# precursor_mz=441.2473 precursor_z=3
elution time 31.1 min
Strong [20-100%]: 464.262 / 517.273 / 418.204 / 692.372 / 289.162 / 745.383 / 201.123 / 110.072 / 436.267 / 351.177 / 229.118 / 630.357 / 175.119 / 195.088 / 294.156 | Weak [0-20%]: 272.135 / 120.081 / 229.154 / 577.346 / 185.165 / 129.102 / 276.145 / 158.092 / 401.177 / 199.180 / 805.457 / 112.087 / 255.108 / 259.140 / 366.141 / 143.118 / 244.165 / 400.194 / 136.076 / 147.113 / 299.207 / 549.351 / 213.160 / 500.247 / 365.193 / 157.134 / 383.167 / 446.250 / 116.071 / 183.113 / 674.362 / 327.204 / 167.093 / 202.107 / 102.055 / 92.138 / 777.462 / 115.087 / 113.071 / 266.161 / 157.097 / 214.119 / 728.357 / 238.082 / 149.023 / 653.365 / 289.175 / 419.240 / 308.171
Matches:
1. HGVGIIDIVENR (high, 99%)
PTMs: none
Calculated mass: 1320.7150 Da
Precursor error: +3.8 ppm
Backbone bonds with an ion: 10 of 11
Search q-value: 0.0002
From protein: Argininosuccinate synthase (argG, C7GEI5)
Position in protein: 254-265
Organism: Roseburia intestinalis
Measured neutral mass: 1320.720 Da
Assigned peaks: 464.262 b5+ | 517.273 y4+ | 418.204 y3+ | 692.372 b7+ | 289.162 y2+ | 745.383 y6+ | 201.123 internal ID-CO | 110.072 immonium H | 436.267 a5+ | 351.177 b4+ | 229.118 internal ID | 630.357 y5+ | 175.119 y1+ | 195.088 b2+ | 294.156 b3+ | 272.135 y2-NH3+ | 577.346 b6+ | 185.165 internal IV-CO | 129.102 internal GV-CO | 276.145 b3-H2O+ | 158.092 y1-NH3+ | 401.177 y3-NH3+ | 805.457 b8+ | 112.087 immonium R-NH3 | 259.140 y4++ | 400.194 y3-H2O+ | 549.351 a6+ | 213.160 internal IV | 500.247 y4-NH3+ | 446.250 b5-H2O+ | 674.362 b7-H2O+ | 327.204 internal GVGI | 167.093 a2+ | 102.055 immonium E | 777.462 a8+ | 266.161 a3+ | 157.097 internal GV | 214.119 internal GVG | 728.357 y6-NH3+ | 289.175 b6++

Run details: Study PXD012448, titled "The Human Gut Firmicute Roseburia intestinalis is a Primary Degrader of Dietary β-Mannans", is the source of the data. Derived from Roseburia intestinalis L1-82. Experimental condition: strain: L1-82; genome: PRJNA30005; medium: YCFA with 0.5% acetylated galactoglucomannan; time: mid-exponential phase. The peptides come from proteins digested with trypsin. Run on Q Exactive, fragmented with HCD.